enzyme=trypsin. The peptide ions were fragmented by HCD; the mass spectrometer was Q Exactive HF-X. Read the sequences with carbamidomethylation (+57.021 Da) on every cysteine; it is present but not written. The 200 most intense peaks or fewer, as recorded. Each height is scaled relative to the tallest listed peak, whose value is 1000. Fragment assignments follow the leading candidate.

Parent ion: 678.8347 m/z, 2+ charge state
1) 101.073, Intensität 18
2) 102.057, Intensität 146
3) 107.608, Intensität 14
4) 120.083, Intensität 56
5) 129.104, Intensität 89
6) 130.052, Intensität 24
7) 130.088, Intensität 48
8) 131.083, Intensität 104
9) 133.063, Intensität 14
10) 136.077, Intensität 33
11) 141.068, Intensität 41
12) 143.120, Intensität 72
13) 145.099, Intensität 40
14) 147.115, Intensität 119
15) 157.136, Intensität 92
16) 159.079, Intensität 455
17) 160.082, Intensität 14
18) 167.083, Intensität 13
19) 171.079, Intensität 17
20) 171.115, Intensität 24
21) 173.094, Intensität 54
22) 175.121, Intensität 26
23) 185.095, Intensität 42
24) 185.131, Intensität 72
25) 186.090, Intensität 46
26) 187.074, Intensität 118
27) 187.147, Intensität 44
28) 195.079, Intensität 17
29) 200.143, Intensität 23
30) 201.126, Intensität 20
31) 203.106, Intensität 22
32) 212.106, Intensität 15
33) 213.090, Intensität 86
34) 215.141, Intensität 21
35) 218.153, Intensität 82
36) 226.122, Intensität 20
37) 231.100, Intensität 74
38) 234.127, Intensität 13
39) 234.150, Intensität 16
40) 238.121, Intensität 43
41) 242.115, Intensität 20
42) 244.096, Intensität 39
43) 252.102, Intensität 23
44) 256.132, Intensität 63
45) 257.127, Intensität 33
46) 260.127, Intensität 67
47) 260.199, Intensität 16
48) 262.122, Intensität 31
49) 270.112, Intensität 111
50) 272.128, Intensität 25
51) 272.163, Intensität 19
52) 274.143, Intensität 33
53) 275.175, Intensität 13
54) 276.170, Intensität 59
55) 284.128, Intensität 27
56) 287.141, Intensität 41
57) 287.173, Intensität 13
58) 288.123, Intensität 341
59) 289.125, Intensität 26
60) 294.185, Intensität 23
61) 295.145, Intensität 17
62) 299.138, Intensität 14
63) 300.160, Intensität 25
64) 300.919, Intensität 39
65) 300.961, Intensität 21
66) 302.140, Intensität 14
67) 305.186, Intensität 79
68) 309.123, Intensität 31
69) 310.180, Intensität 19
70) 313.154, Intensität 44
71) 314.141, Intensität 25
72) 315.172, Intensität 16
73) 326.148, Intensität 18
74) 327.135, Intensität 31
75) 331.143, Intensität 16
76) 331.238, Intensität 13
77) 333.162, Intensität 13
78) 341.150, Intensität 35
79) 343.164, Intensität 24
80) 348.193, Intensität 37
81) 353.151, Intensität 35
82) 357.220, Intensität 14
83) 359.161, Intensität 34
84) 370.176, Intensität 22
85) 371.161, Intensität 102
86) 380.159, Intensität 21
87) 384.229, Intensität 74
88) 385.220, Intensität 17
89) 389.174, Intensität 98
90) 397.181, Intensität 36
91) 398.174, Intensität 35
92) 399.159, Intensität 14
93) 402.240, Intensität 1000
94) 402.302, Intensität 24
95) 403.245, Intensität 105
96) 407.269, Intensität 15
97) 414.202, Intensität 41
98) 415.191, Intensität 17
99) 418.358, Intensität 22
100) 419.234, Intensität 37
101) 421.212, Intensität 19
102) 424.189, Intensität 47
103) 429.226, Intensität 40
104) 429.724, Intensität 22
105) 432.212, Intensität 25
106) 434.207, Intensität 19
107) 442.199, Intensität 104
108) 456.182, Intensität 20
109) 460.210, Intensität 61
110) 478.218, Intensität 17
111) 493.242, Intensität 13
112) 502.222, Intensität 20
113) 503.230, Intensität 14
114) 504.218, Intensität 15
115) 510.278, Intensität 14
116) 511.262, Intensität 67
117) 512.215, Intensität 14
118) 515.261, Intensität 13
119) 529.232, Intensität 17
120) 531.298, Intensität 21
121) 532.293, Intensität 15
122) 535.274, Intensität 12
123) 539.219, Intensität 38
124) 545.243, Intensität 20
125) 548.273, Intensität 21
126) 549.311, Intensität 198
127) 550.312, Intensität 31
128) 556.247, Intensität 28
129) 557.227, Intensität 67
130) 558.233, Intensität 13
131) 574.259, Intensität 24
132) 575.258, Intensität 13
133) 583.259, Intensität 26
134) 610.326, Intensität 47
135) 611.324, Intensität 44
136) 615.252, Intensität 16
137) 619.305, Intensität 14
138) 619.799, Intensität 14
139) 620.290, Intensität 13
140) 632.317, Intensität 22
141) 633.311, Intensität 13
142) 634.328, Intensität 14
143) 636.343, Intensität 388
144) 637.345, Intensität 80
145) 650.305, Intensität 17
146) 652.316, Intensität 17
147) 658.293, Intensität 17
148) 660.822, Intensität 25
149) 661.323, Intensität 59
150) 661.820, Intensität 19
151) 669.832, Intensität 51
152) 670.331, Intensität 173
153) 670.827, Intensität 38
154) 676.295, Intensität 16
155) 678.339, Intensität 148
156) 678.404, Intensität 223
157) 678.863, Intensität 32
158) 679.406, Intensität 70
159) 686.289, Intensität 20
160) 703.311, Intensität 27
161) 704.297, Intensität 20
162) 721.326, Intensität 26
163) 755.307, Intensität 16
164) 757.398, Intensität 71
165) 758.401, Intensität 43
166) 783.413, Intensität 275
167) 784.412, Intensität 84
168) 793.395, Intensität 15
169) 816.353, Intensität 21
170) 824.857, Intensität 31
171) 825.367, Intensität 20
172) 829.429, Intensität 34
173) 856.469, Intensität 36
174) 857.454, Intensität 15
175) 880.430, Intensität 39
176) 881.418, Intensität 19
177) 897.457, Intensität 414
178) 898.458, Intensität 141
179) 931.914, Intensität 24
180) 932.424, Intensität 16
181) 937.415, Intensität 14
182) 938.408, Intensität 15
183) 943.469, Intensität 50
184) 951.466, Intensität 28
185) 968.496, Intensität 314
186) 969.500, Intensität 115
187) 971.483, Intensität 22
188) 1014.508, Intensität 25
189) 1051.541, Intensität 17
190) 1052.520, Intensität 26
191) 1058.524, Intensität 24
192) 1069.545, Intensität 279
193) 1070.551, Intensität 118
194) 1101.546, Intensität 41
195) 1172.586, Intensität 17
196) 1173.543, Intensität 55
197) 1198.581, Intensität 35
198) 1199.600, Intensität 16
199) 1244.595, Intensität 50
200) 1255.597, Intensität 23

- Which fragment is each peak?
  y1 = 147.115; y2 = 218.153; y3 = 305.186; y4 = 402.240; y5 = 549.311; y6 = 636.343; y7 = 783.413; y8 = 897.457; y9 = 968.496; y10 = 1069.545; y10^2 = 535.274; y11 = 1198.581; b2 = 159.079; b3 = 288.123; b4 = 389.174; b5 = 460.210; b6 = 574.259; b7 = 721.326; y1-H2O = 129.104; y1-NH3 = 130.088; y2-H2O = 200.143; y2-NH3 = 201.126; y3-H2O = 287.173; y4-H2O = 384.229; y5-H2O = 531.298; y8-NH3 = 880.430; y9-NH3 = 951.466; y10-H2O = 1051.541; y10-NH3 = 1052.520; y12-NH3^2 = 619.799; b2-H2O = 141.068; b3-H2O = 270.112; b4-H2O = 371.161; b5-H2O = 442.199; b6-H2O = 556.247; b6-NH3 = 557.227; b7-H2O = 703.311; b7-NH3 = 704.297; b9-H2O = 937.415; b9-NH3 = 938.408; a2 = 131.083; a3 = 260.127; a5 = 432.212; precursor-H2O^2 = 669.832; int(TA-CO) = 145.099; int(PS-H2O) = 167.083; int(TA) = 173.094; int(PS) = 185.095; int(AN) = 186.090; int(GE) = 187.074; int(ET-CO) = 203.106; int(ET-H2O) = 213.090; int(ET) = 231.100; int(NF-CO) = 234.127; int(PSA-H2O) = 238.121; int(PSA) = 256.132; int(NF) = 262.122; int(ETA-H2O) = 284.128; int(TAN) = 287.141; int(ETA) = 302.140; int(ANF) = 333.162; int(GETA) = 359.161; int(TANF) = 434.207; imm. E = 102.057; imm. F = 120.083; b2+i = 160.082; b3+i = 289.125; y4+i = 403.245; y5+i = 550.312; b6-NH3+i = 558.233; b6+i = 575.258; y6+i = 637.345; y7+i = 784.412; y8+i = 898.458; y9+i = 969.500; y10+i = 1070.551

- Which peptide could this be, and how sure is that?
  TGETANFSFPSAK
Probability: 99%
Looks chimeric with: IADSDVFVYNSK (2+), giving b2 = 185.131; y2 = 234.150; b3 = 300.160; y3 = 348.193; b5 = 502.222; y5 = 610.326; y6 = 757.398; y7 = 856.469; y9 = 1058.524; y11 = 1244.595